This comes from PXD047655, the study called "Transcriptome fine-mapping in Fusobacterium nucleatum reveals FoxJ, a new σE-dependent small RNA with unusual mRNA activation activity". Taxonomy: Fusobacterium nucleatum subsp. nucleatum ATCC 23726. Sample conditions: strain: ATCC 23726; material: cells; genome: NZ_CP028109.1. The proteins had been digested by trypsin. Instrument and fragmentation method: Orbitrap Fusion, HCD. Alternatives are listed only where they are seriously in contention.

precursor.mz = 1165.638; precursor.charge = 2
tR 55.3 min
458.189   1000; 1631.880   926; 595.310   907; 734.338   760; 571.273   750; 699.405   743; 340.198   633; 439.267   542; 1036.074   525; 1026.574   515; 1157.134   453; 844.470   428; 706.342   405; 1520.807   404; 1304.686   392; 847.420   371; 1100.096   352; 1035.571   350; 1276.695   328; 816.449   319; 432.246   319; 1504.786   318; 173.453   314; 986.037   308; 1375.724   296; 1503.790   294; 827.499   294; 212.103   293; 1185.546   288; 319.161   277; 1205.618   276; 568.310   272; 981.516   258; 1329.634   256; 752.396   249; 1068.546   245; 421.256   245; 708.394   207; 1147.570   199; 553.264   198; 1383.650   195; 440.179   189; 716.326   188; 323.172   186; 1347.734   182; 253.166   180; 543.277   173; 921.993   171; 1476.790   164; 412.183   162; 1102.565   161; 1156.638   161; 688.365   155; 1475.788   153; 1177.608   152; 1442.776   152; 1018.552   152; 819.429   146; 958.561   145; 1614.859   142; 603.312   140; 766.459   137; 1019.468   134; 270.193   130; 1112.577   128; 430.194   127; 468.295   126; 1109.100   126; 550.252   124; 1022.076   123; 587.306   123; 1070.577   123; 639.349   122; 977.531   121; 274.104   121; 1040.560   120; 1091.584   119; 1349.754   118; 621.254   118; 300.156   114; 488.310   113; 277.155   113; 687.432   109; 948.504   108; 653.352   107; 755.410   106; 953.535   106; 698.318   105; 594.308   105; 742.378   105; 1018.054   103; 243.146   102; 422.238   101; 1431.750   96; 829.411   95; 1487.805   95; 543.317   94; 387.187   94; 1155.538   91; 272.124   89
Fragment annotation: y4+ = 488.310, y6+ = 699.405, y7+ = 827.499, y12+ = 1349.754, y20++ = 1109.100, b2+ = 270.193, b8+ = 844.470, b11+ = 1205.618, b11++ = 603.312, b12+ = 1304.686, b13+ = 1375.724, b13++ = 688.365, b14+ = 1503.790, b14++ = 752.396, b15+ = 1631.880, b15++ = 816.449, b17++ = 921.993, b18++ = 986.037, b19++ = 1035.571, b20++ = 1100.096, b2-NH3+ = 253.166, b11-H2O++ = 594.308, b15-NH3+ = 1614.859, b18-NH3++ = 977.531, b20-NH3++ = 1091.584, a12+ = 1276.695, a13+ = 1347.734, a14+ = 1475.788, precursor-H2O++ = 1156.638, precursor-NH3++ = 1157.134, internal KPN = 340.198, internal PNKV = 439.267, internal KPNK = 468.295, internal PNKVE = 568.310, b19++ 13C = 1036.074, a14+ 13C = 1476.790, b14+ 13C = 1504.786
Peptide candidates:
#1 LRVFAGAEHSHVAQKPNKVEL	99%
Modifications: none
Molecular formula: C104H168N32O29
Bond coverage: 13 of 20
Protein: Large ribosomal subunit protein uL13 (rplM, D5R9X0)
Taxon: Fusobacterium nucleatum
Measured neutral mass: 2329.261 Da
Stretches of unproven order: V3-E8, S10-H11, P16-N17